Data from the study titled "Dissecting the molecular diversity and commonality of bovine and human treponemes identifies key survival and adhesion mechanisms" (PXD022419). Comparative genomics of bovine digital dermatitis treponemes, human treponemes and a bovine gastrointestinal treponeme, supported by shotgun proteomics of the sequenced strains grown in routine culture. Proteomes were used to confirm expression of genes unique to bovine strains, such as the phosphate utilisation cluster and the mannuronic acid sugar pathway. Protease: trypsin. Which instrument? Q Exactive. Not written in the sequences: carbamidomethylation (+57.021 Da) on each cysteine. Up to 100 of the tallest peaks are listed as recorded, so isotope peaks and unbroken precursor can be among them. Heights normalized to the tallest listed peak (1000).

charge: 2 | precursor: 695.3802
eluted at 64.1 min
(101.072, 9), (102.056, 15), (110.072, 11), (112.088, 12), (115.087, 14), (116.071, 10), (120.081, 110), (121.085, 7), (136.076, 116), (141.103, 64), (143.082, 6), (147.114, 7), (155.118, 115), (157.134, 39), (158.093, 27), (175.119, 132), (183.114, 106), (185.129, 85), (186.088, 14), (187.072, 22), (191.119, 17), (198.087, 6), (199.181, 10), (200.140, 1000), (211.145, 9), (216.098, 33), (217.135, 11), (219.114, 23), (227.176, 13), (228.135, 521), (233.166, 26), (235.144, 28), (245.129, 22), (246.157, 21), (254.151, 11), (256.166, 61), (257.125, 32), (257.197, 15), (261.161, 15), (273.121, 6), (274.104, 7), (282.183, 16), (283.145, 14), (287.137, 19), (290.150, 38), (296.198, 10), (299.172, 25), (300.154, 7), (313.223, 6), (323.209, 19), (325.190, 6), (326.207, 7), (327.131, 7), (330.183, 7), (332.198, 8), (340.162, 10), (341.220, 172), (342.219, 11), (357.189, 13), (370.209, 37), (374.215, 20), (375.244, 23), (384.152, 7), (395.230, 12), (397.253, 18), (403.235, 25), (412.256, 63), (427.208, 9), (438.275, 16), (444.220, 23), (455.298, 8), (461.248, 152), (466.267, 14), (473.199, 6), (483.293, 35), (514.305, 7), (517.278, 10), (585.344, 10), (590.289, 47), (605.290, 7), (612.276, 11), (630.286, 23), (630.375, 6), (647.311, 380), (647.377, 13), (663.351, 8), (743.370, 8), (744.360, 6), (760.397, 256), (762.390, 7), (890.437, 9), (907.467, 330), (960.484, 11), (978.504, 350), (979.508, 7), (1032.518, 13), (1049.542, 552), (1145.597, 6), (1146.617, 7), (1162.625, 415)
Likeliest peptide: NIIAAFIGESQAR - 0.99
Elemental formula: C61H100N18O19
Monoisotopic mass: 1388.7412 Da
Mass error: +3.3 ppm
Explained intensity: 85%
Bonds covered: 11 of 12
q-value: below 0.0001
From protein: Rubrerythrin (rbr, A0A0B7GXI4)
Observed mass: 1388.746 Da
Ions assigned:
mz,ion
175.119,y1+
246.157,y2+
374.215,y3+
461.248,y4+
590.289,y5+
647.311,y6+
760.397,y7+
907.467,y8+
978.504,y9+
1049.542,y10+
1162.625,y11+
228.135,b2+
341.220,b3+
412.256,b4+
483.293,b5+
158.093,y1-NH3+
357.189,y3-NH3+
444.220,y4-NH3+
630.286,y6-NH3+
743.370,y7-NH3+
890.437,y8-NH3+
960.484,y9-H2O+
1032.518,y10-NH3+
1145.597,y11-NH3+
323.209,b3-H2O+
395.230,b4-NH3+
466.267,b5-NH3+
200.140,a2+
313.223,a3+
455.298,a5+
115.087,int(AA-CO)
143.082,int(AA)
157.134,int(IA-CO)
185.129,int(IA)
187.072,int(GE)
191.119,int(AF-CO)
198.087,int(SQ-H2O)
199.181,int(II-CO)
216.098,int(SQ)
219.114,int(AF)
227.176,int(II)
233.166,int(FI-CO)
256.166,int(IAA)
261.161,int(FI)
274.104,int(GES)
287.137,int(SQA)
290.150,int(AAF)
300.154,int(IGE)
332.198,int(AFI)
403.235,int(IAAF)
101.072,imm(Q)
102.056,imm(E)
112.088,imm(R-NH3)
120.081,imm(F)
121.085,imm(F) isotope
979.508,y9+ isotope